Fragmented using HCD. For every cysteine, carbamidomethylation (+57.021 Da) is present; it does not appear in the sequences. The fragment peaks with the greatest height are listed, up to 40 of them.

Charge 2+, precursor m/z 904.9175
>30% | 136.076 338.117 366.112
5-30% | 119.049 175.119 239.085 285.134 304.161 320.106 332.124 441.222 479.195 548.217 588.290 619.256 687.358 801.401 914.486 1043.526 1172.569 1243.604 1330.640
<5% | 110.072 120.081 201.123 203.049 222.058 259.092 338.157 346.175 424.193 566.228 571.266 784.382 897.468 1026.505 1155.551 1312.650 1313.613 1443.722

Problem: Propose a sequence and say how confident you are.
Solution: [Acetyl]-CYLSAEELNVFHER
How sure: high

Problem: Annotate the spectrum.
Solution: 110.072: H immonium, 120.081: F immonium, 136.076: Y immonium, 175.119: y1, 201.123: internal LS, 203.049: b1, 259.092: internal EE, 285.134: internal FH, 304.161: y2, 338.117: a2, 366.112: b2, 424.193: y3-17, 441.222: y3, 479.195: b3, 548.217: b4-18, 566.228: b4, 571.266: y4-17, 588.290: y4, 619.256: b5-18, 687.358: y5, 784.382: y6-17, 801.401: y6, 914.486: y7, 1026.505: y8-17, 1043.526: y8, 1155.551: y9-17, 1172.569: y9, 1243.604: y10, 1313.613: y11-17, 1330.640: y11, 1443.722: y12

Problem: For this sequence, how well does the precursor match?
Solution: That is an error of +0.3 ppm, since the calculated m/z is 904.9172.

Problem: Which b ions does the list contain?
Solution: b1, b2, b3 and b4.